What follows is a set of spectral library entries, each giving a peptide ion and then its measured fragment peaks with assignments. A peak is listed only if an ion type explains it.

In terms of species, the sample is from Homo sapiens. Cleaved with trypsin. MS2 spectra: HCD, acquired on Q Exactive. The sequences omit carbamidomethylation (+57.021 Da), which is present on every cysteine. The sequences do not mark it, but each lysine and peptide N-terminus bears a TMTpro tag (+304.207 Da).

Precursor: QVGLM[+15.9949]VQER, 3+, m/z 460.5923
-----
mz: 101.071 y: 4.04 annotation: Imm-Q
mz: 112.087 y: 3.84 annotation: Imm-R-NH3
mz: 143.118 y: 6.67 annotation: internal GL-CO
mz: 158.092 y: 8.92 annotation: y1-NH3
mz: 171.113 y: 2.33 annotation: internal GL
mz: 175.119 y: 27.78 annotation: y1
mz: 228.134 y: 3.53 annotation: internal VQ
mz: 258.108 y: 3.22 annotation: internal QE
mz: 287.135 y: 4.29 annotation: y2-NH3
mz: 304.161 y: 7.40 annotation: y2
mz: 305.214 y: 12.07 annotation: cleaved tag
mz: 405.278 y: 18.52 annotation: a1
mz: 414.208 y: 2.82 annotation: y3-H2O
mz: 415.193 y: 8.22 annotation: y3-NH3
mz: 432.220 y: 19.15 annotation: y3
mz: 433.273 y: 100.00 annotation: b1
mz: 504.346 y: 4.17 annotation: a2
mz: 514.261 y: 1.99 annotation: y4-NH3
mz: 531.288 y: 34.42 annotation: y4
mz: 532.341 y: 13.77 annotation: b2
mz: 572.335 y: 2.98 annotation: b3-NH3
mz: 589.362 y: 59.38 annotation: b3
mz: 614.325 y: 43.80 annotation: y5-CH4SO
mz: 674.452 y: 5.53 annotation: a4
mz: 678.324 y: 10.99 annotation: y5
mz: 702.446 y: 13.59 annotation: b4
mz: 727.409 y: 9.17 annotation: y6-CH4SO
mz: 784.430 y: 16.37 annotation: y7-CH4SO
mz: 848.427 y: 2.70 annotation: y7
-----
Est. probability: 99%

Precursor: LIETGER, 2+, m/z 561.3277
-----
mz: 102.055 y: 22.79 annotation: Imm-E
mz: 112.087 y: 18.13 annotation: Imm-R-NH3
mz: 158.092 y: 27.64 annotation: y1-NH3
mz: 175.119 y: 100.00 annotation: y1
mz: 270.108 y: 8.39 annotation: internal ETG-H2O
mz: 287.135 y: 7.86 annotation: y2-NH3
mz: 288.119 y: 7.38 annotation: internal ETG
mz: 305.214 y: 25.41 annotation: cleaved tag
mz: 344.156 y: 13.63 annotation: y3-NH3
mz: 361.182 y: 11.15 annotation: y3
mz: 390.303 y: 17.34 annotation: a1
mz: 418.298 y: 47.79 annotation: b1
mz: 445.203 y: 13.70 annotation: y4-NH3
mz: 462.230 y: 57.34 annotation: y4
mz: 531.382 y: 22.18 annotation: b2
mz: 591.273 y: 6.97 annotation: y5
mz: 660.424 y: 21.72 annotation: b3
mz: 704.357 y: 12.80 annotation: y6
mz: 818.500 y: 5.48 annotation: b5
-----
Est. probability: 99%

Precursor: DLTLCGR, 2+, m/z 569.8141
-----
mz: 112.087 y: 14.86 annotation: Imm-R-NH3
mz: 158.092 y: 20.68 annotation: y1-NH3
mz: 175.119 y: 42.30 annotation: y1
mz: 215.114 y: 8.72 annotation: y2-NH3
mz: 232.140 y: 13.34 annotation: y2
mz: 305.214 y: 29.63 annotation: cleaved tag
mz: 375.145 y: 30.59 annotation: y3-NH3
mz: 392.171 y: 11.68 annotation: y3
mz: 420.241 y: 23.87 annotation: b1
mz: 488.230 y: 5.30 annotation: y4-NH3
mz: 505.256 y: 6.27 annotation: y4
mz: 533.326 y: 12.41 annotation: b2
mz: 606.304 y: 8.54 annotation: y5
mz: 616.363 y: 11.01 annotation: b3-H2O
mz: 634.373 y: 26.59 annotation: b3
mz: 701.376 y: 6.00 annotation: y6-H2O
mz: 719.387 y: 100.00 annotation: y6
mz: 747.457 y: 9.83 annotation: b4
-----
Est. probability: 99%

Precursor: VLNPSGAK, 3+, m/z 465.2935
-----
mz: 145.061 y: 2.20 annotation: internal SG
mz: 157.097 y: 17.99 annotation: internal PS-CO
mz: 167.081 y: 12.48 annotation: internal PS-H2O
mz: 185.092 y: 5.91 annotation: internal PS
mz: 224.103 y: 8.04 annotation: internal PSG-H2O
mz: 228.134 y: 6.15 annotation: internal LN
mz: 242.113 y: 2.88 annotation: internal PSG
mz: 305.214 y: 25.64 annotation: cleaved tag
mz: 376.287 y: 28.13 annotation: a1
mz: 382.235 y: 3.40 annotation: y5++
mz: 404.282 y: 100.00 annotation: b1
mz: 451.319 y: 41.48 annotation: y1
mz: 489.372 y: 4.41 annotation: a2
mz: 517.366 y: 51.92 annotation: b2
mz: 522.356 y: 12.71 annotation: y2
mz: 579.378 y: 40.20 annotation: y3
mz: 603.414 y: 10.39 annotation: a3
mz: 631.409 y: 82.33 annotation: b3
mz: 648.398 y: 2.70 annotation: y4-H2O
mz: 666.410 y: 26.61 annotation: y4
mz: 763.458 y: 2.37 annotation: y5
-----
Est. probability: 99%